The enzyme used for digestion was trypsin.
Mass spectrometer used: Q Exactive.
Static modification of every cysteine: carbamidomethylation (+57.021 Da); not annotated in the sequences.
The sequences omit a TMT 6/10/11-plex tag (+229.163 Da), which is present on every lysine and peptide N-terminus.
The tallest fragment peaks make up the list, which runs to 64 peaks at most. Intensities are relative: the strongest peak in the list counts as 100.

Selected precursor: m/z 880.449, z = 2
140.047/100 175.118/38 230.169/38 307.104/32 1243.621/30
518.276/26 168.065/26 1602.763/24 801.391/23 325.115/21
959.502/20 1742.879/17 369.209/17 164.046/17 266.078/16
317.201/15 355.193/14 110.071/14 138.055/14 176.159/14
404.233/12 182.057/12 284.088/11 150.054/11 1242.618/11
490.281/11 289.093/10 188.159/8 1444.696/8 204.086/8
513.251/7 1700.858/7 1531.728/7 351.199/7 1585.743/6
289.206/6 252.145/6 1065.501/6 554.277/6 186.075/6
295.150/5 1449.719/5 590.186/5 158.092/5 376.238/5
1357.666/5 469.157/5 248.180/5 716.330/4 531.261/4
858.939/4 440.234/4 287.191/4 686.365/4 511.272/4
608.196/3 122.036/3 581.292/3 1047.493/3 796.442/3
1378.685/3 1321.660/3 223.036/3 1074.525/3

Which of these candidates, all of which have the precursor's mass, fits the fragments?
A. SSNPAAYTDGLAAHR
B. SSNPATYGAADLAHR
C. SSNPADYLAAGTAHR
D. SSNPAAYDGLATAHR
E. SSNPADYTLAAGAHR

E
b and y ions that find a matching peak: 7 for A, 7 for B, 10 for C, 7 for D and 13 for E.

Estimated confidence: 0.99
Peaks accounted for: 110.071 -> immonium H; 158.092 -> y1-NH3; 175.118 -> y1; 230.169 -> intact tag; 289.206 -> a1; 295.150 -> y2-NH3; 317.201 -> b1; 376.238 -> a2; 404.233 -> b2; 440.234 -> y4; 490.281 -> a3; 511.272 -> y5; 518.276 -> b3; 686.365 -> b5; 796.442 -> y8; 801.391 -> b6; 959.502 -> y9; 1047.493 -> b8-H2O; 1065.501 -> b8; 1074.525 -> y10; 1242.618 -> y12